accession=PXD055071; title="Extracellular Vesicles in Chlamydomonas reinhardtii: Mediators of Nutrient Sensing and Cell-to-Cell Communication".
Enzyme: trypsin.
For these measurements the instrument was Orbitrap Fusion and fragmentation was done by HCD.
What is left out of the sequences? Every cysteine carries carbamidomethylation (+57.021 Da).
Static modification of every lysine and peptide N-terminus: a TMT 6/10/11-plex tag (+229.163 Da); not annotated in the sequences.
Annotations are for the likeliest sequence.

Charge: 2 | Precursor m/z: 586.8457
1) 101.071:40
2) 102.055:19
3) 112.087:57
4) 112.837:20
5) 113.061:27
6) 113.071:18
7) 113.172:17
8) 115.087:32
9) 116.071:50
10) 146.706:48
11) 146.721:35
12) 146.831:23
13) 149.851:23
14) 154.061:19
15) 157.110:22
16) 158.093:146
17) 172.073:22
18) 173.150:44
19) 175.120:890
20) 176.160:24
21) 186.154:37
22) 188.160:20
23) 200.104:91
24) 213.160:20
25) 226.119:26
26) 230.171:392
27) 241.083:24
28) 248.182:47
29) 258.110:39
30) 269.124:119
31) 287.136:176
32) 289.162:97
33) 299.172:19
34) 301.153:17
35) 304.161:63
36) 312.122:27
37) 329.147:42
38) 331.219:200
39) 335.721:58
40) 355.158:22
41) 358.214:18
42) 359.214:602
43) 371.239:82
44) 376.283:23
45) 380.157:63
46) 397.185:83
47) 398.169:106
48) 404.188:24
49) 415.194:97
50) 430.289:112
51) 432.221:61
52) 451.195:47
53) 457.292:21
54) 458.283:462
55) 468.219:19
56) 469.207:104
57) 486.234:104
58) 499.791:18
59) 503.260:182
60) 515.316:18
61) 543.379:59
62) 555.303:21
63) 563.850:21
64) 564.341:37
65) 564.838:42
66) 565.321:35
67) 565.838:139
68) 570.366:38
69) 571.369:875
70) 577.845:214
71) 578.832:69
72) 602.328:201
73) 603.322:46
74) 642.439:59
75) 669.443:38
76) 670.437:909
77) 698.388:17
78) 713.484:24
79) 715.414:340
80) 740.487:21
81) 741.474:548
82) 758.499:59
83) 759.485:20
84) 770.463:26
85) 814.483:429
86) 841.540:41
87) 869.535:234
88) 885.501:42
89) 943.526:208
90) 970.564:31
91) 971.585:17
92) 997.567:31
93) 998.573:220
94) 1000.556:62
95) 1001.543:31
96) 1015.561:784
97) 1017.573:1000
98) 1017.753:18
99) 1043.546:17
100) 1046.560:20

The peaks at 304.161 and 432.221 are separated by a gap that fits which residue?
The separation is 128.060, consistent with glutamine (Q) at residue mass 128.059.

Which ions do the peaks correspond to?
175.120  y1 +R
304.161  y2 +E
432.221  y3 +Q
503.260  y4 +A
602.328  y5 +V
715.414  y6 +L
358.214  y6++
814.483  y7 +V
359.214  b1 +E
458.283  b2 +V
571.369  b3 +L
670.437  b4 +V
741.474  b5 +A
869.535  b6 +Q
998.573  b7 +E
157.110  y1-H2O
158.093  y1-NH3
287.136  y2-NH3
415.194  y3-NH3
486.234  y4-NH3
698.388  y6-NH3
331.219  a1
430.289  a2
543.379  a3
642.439  a4
713.484  a5
841.540  a6
577.845  precursor-H2O++
200.104  internal AQ
213.160  internal VL
258.110  internal QE
299.172  internal VAQ
329.147  internal AQE
101.071  Q immonium
102.055  E immonium
112.087  R-NH3 immonium
230.171  cleaved tag

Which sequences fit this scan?
1. EVLVAQER, confident, 99%